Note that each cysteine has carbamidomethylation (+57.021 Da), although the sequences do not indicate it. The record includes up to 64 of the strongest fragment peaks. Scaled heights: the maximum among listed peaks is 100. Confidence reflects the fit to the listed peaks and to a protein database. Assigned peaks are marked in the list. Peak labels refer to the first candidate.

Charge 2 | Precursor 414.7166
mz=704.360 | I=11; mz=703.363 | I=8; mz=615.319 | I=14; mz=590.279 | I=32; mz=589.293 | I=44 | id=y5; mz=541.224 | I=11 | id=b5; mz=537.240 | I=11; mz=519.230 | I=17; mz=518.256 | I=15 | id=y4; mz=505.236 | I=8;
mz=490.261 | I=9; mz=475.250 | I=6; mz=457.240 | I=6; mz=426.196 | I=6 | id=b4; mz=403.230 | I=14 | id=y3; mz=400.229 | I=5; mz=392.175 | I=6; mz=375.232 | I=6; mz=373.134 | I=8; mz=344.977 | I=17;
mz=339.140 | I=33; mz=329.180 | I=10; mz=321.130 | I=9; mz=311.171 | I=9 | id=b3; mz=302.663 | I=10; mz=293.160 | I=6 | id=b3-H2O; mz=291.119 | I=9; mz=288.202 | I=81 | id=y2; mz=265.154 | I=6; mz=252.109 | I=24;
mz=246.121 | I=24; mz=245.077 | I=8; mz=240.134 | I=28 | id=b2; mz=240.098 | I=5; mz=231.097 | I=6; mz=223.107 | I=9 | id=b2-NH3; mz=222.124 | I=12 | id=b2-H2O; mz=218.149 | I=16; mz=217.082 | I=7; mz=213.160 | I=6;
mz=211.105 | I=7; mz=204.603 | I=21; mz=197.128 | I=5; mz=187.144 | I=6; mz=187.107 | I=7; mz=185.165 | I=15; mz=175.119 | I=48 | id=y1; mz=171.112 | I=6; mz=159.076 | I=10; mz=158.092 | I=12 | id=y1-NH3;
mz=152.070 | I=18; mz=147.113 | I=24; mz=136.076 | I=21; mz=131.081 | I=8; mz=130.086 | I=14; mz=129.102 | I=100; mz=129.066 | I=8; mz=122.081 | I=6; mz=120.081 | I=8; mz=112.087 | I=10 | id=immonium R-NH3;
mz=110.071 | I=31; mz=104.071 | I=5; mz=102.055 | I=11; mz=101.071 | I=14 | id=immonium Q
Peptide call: (-17.03)-QKADDIR
Estimated confidence: highly likely, 90%
Modified residues: cyclisation to pyroglutamate on the N-terminus | Formula: C34H57N11O13 | Calculated monoisotopic mass: 827.4137 Da | Mass error: +5.9 ppm | Matched intensity: 32% | Protein: ATP synthase subunit b, chloroplastic (atpF, P06291) | Location: 90-96 | Protein's organism: Marchantia polymorpha

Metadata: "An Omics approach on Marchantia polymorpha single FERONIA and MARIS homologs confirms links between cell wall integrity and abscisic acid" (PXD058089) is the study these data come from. Sample species: Marchantia polymorpha. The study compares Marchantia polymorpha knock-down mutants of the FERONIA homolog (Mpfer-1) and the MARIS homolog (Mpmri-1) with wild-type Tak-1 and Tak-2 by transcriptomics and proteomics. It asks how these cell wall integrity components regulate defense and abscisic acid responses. Recorded for this sample: run type: fraction series; material: thallus with rhizoids; pooled conditions: Tak-1, Tak-2, Mpfer-1, Mpmri-1; extract: strong cation exchange fractionation; fraction: SCX fraction 6. The digest was prepared with trypsin. Fragmentation: HCD; instrument: Q Exactive Plus.